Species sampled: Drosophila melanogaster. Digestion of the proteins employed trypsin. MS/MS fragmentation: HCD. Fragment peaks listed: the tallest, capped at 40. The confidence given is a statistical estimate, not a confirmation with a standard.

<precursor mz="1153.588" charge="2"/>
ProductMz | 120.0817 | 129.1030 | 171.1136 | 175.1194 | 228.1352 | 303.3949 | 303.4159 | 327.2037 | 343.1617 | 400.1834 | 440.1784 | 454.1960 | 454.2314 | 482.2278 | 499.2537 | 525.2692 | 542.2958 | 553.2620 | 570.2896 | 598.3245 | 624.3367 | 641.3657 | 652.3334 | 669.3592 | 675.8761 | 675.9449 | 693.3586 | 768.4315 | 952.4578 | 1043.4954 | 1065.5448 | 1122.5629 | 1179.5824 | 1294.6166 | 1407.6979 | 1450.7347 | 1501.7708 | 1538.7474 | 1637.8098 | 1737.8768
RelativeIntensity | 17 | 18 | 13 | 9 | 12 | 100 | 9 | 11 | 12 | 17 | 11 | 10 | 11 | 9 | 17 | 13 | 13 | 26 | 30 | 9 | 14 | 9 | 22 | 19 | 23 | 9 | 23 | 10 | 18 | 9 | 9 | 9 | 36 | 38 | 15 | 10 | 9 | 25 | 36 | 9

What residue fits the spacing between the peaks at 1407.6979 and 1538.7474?
They sit 131.0495 apart, and that matches methionine (M) (residue mass 131.0405).

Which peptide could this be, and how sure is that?
AVGDNLVVMLDGGIMQGNDIFK [firm, 99%]

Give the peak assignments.
120.0817,immonium F
129.1030,y1-18
171.1136,b2
228.1352,b3
327.2037,int NLV
343.1617,b4
400.1834,int GDNL
440.1784,b5-17
542.2958,a6
553.2620,b6-17
570.2896,b6
641.3657,a7
652.3334,b7-17
669.3592,b7
693.3586,y6
768.4315,b8
952.4578,y8
1065.5448,y9
1122.5629,y10
1179.5824,y11
1294.6166,y12
1407.6979,y13
1538.7474,y14
1637.8098,y15

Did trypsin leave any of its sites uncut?
Count: 0.

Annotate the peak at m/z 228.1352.
m/z 228.1352 is due to b3, that is, the first 3 residues (AVG), charge 1+.

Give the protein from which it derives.
(S)-2-hydroxy-acid oxidase (CG18003-RC, A1Z8D2), residues 312 to 333; the same sequence is also encoded elsewhere (other genes: 3).